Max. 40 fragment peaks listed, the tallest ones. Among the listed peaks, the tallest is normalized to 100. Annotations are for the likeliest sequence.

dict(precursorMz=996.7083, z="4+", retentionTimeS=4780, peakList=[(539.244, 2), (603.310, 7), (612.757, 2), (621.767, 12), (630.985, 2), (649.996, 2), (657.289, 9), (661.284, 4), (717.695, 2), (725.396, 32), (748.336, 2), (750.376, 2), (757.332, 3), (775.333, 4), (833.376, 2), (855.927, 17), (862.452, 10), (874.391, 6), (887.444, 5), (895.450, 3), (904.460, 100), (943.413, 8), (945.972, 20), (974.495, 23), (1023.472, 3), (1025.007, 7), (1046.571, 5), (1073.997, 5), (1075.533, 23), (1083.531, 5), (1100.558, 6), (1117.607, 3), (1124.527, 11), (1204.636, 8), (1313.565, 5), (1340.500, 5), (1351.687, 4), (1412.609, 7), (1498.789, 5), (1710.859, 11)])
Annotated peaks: 725.396: y7 | 862.452: y8 | 1046.571: y10 | 1117.607: y11 | 1204.636: y12 | 1351.687: y13 | 1498.789: y14 | 1710.859: y16 | 855.927: y16²⁺ | 904.460: y17²⁺ | 603.310: y17³⁺ | 1023.472: y19²⁺ | 1073.997: y20²⁺ | 1124.527: y21²⁺ | 895.450: y17-H2O²⁺ | 945.972: y18-H3PO4²⁺ | 974.495: y19-H3PO4²⁺ | 1025.007: y20-H3PO4²⁺ | 1075.533: y21-H3PO4²⁺
Potential peptides:
#1 LLPN(deam)GDY(ph)LNVSPSDAVTTGT(ph)PPDFFSAALHPGGEPLR (0.50)
#2 LLPNGDYLNVS(ph)PSDAVTTGT(ph)PPDFFSAALHPGGEPLR at M+1 (0.15)
#3 LLPNGDY(ph)LNVSPSDAVTTGT(ph)PPDFFSAALHPGGEPLR at M+1 (0.10)
#4 LLPNGDY(ph)LN(deam)VSPSDAVTTGT(ph)PPDFFSAALHPGGEPLR (0.10)
Protein match: Insulin receptor substrate 2 (IRS2, Q9Y4H2); Measured neutral mass: 3982.804 Da

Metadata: Origin (species): Homo sapiens. This study builds and validates an enrichment method, Response Marker Enrichment Analysis, for inferring the effects of drugs on cancer cells from proteomics data. In this phosphoproteomics set, three acute myeloid leukaemia cell lines (P31/FUJ, MV4-11, HL-60) were treated with cytarabine for 2, 6 or 24 hours or left as controls, in triplicate, to build compound activity marker signatures. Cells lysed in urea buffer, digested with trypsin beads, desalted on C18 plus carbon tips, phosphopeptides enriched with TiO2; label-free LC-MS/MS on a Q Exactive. The sample: strain: P31/FUJ; material: acute myeloid leukaemia cell line cells; health: acute myeloid leukaemia; extract: phosphopeptide enrichment (TiO2). The digestion used trypsin. Data acquired on Q Exactive.